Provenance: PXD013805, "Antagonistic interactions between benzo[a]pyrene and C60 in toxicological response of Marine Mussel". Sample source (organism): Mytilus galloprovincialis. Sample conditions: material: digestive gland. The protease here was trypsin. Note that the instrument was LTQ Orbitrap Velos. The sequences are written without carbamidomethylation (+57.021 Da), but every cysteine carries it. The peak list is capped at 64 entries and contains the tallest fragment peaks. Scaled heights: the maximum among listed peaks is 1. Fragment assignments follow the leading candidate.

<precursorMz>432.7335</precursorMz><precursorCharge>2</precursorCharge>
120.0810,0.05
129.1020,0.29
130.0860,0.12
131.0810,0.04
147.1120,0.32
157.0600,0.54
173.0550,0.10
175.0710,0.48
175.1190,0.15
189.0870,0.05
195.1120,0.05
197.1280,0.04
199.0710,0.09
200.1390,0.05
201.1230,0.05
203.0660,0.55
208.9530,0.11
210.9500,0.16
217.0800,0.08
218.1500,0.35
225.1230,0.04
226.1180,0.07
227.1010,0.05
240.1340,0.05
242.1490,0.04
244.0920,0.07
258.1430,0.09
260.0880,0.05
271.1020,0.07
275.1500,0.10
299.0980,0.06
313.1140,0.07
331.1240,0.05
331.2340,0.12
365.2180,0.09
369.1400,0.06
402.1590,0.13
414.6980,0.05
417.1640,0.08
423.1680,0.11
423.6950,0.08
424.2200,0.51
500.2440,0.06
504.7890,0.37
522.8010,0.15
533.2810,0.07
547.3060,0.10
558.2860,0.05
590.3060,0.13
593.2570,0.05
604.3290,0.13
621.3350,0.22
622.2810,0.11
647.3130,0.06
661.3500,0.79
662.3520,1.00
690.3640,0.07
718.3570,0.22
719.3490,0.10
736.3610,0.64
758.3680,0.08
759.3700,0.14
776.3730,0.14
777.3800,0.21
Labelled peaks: y1 +K = 147.1120, y2 +A = 218.1500, y3 +F = 365.2180, y6 +GAQ = 621.3350, y7 +D = 736.3610, b5 = 500.2440, b6 +F = 647.3130, b7 +A = 718.3570, y1-H2O = 129.1020, y1-NH3 = 130.0860, y2-H2O = 200.1390, y2-NH3 = 201.1230, b2-H2O = 226.1180, b2-NH3 = 227.1010, precursor-NH3²⁺ = 424.2200, int. DGA = 244.0920, Imm-F = 120.0810
Putative IDs:
- KDGAQFAK | 98%
Modified residues: none | Elemental formula: C38H61N11O12 | Error: +2.7 ppm | Bond coverage: 5 of 7 | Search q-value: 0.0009 | Neutral mass: 863.452 Da | Residues the ladder does not order: G3-Q5